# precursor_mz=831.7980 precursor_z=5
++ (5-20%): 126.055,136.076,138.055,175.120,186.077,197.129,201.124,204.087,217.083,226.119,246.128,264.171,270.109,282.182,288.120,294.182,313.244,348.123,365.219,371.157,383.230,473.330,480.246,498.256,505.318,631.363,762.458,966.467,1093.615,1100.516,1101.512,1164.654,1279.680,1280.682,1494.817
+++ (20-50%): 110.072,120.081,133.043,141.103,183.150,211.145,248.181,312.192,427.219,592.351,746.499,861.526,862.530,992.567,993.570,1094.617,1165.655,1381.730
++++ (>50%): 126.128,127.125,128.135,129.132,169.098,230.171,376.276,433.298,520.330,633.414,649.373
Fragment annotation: no assignments
Putative peptide: no confident match

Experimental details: The sample was prepared from Mus musculus. The sample: strain: C57BL/6J; material: pancreatic islets.